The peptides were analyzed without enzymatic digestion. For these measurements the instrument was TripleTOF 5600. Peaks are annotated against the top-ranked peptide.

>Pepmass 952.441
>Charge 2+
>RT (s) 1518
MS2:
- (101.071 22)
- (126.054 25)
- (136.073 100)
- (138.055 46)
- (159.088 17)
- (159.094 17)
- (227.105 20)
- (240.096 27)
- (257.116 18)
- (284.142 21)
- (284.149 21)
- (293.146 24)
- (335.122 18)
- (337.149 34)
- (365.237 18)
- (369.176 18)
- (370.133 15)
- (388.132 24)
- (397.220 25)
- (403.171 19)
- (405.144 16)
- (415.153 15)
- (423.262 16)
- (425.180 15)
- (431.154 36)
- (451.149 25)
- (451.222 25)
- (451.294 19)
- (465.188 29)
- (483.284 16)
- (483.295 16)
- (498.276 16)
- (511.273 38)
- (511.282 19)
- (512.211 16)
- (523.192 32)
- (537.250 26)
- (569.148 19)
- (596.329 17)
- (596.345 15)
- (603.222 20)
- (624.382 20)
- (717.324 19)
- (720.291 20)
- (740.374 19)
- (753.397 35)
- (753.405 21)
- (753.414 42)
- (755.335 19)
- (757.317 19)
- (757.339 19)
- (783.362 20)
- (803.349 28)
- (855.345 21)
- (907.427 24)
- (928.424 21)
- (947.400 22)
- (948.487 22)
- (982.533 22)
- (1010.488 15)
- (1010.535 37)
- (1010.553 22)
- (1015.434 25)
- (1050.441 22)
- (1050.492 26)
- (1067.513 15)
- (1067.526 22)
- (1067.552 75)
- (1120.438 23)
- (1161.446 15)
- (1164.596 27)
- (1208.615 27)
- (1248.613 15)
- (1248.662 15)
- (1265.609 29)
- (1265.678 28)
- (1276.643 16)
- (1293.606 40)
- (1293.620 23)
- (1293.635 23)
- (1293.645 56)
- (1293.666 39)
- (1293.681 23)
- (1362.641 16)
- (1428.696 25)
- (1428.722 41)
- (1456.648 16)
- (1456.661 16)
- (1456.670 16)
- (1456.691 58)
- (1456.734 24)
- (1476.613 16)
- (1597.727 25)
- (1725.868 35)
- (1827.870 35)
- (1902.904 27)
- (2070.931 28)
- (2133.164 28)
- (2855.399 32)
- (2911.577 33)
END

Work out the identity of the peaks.
  101.071 imm(Q)
  136.073 imm(Y)
  159.094 imm(W)
  431.154 y3-NH3
  483.284 a4
  511.282 b4
  624.382 b5
  753.405 b6
  1010.488 b8
  1050.492 b9-NH3
  1067.526 b9
  1164.596 b10
  1293.620 b11
  1428.696 a12
  1456.691 b12

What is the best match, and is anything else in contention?
RAPWIEQEGPEYWDQ (very strong, 99%)

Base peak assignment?
The peak at m/z 136.073 comes from imm(Y), that is, the immonium ion of tyrosine.

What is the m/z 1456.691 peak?
mz=1456.691; ion=b12; description=the first 12 residues (RAPWIEQEGPEY), charge 1+